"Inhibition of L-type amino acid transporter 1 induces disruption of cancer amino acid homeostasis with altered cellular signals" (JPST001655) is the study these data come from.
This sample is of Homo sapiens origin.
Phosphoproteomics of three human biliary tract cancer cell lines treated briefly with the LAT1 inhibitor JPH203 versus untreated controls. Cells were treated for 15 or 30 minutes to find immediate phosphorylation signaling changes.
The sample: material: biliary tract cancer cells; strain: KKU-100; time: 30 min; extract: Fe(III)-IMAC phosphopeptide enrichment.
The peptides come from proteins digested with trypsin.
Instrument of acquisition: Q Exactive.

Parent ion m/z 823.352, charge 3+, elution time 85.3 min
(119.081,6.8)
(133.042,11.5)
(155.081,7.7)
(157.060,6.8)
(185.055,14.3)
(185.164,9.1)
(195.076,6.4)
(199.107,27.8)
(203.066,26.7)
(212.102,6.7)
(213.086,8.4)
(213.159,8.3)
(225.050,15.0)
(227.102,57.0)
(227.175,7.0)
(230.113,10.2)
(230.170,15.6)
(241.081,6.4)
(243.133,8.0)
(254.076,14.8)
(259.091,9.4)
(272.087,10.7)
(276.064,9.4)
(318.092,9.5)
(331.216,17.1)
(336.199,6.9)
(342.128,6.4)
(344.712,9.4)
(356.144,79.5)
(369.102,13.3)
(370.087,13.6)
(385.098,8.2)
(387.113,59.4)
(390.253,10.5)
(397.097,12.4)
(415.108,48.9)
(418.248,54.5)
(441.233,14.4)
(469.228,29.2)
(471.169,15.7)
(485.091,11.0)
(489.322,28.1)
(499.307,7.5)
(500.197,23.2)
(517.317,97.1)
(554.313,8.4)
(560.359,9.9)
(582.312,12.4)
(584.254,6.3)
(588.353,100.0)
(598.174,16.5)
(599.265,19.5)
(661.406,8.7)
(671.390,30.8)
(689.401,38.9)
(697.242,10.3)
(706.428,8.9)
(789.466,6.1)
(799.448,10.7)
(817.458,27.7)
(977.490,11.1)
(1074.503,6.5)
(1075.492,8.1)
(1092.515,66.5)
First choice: [TMT6plex]-TSVATQC[Carbamidomethyl]DPEEIIVLS[Phospho]DS[Phospho]D
How sure: 99%
Modifications: a TMT 6/10/11-plex tag on the N-terminus, carbamidomethylation on C7, phosphorylation on S16 and phosphorylation on S18; Explained intensity: 74%; Backbone bonds with an ion: 8 of 18; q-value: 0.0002; Protein match: Death domain-associated protein 6 (DAXX, Q9UER7); Protein positions: 722-740; Species: Homo sapiens; Precursor neutral mass: 2467.034 Da; Stretches of unproven order: P9-D19
Peak annotations: {"331.216": "b1 +[TMT6plex]-T", "418.248": "b2 +S", "517.317": "b3 +V", "588.353": "b4 +A", "689.401": "b5 +T", "817.458": "b6 +Q", "977.490": "b7 +C[Carbamidomethyl]", "1092.515": "b8 +D", "203.066": "y2-H3PO4", "318.092": "y3-H3PO4", "485.091": "y4-H3PO4", "598.174": "y5-H3PO4", "697.242": "y6-H3PO4", "499.307": "b3-H2O", "671.390": "b5-H2O", "799.448": "b6-H2O", "1074.503": "b8-H2O", "1075.492": "b8-NH3", "390.253": "a2", "489.322": "a3", "560.359": "a4", "661.406": "a5", "789.466": "a6", "185.164": "int IV-CO", "199.107": "int PE-CO", "212.102": "int TQ-H2O", "213.086": "int DP", "213.159": "int IV", "227.102": "int PE", "227.175": "int II", "230.113": "int TQ", "241.081": "int EE-H2O", "243.133": "int EI", "259.091": "int EE", "276.064": "int C[Carbamidomethyl]D", "342.128": "int DPE", "356.144": "int PEE", "469.228": "int PEEI", "471.169": "int DPEE", "582.312": "int PEEII", "133.042": "imm. C(cam)", "230.170": "intact tag"}